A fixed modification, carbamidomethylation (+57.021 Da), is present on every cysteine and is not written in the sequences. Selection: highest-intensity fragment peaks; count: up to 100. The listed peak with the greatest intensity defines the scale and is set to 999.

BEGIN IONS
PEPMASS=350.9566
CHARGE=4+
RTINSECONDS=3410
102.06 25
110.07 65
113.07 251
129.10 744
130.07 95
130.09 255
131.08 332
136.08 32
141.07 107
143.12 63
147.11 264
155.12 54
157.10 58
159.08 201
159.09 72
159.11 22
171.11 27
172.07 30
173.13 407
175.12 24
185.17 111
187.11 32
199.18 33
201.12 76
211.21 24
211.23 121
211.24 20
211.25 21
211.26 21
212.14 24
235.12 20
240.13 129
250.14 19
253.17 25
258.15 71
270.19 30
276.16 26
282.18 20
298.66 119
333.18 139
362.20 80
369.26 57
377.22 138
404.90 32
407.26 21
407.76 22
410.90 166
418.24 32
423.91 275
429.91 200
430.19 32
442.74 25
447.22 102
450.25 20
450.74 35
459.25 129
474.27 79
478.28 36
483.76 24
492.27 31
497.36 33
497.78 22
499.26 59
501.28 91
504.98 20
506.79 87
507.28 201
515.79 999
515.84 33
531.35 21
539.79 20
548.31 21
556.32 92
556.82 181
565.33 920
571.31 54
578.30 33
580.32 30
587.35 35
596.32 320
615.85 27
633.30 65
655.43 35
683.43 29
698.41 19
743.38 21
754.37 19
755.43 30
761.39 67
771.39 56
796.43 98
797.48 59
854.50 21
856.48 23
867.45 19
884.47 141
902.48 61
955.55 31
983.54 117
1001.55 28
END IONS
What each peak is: 147.11 is y1; 276.16 is y2; 333.18 is y3; 447.22 is y4; 633.30 is y5; 761.39 is y6; 459.25 is y7^2+; 515.79 is y8^2+; 565.33 is y9^2+; 377.22 is y9^3+; 615.85 is y10^2+; 410.90 is y10^3+; 429.91 is y11^3+; 171.11 is b2; 129.10 is y1-18; 130.09 is y1-17; 258.15 is y2-18; 430.19 is y4-17; 743.38 is y6-18; 450.25 is y7-18^2+; 450.74 is y7-17^2+; 506.79 is y8-18^2+; 507.28 is y8-17^2+; 556.32 is y9-18^2+; 556.82 is y9-17^2+; 143.12 is a2; 131.08 is GT-28 internal; 141.07 is GT-18 internal; 159.08 is GT internal; 172.07 is NG internal; 173.13 is TV-28 internal; 201.12 is TV internal; 270.19 is IR internal; 369.26 is VIR internal; 497.36 is VIRK internal; 102.06 is E immonium; 159.09 is W immonium
Interpretation: LGTVIRKWNGEK [99%]
Precursor neutral mass: 1399.797 Da
Stretches of unproven order: none

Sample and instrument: This one is from Homo sapiens. The sample: material: stimulated saliva; extract: LysC and trypsin digest; method: nano-LC C18 reversed phase, Q Exactive HF, top12 DDA HCD. The protein sample was treated with trypsin for digestion. Fragmentation mode: HCD.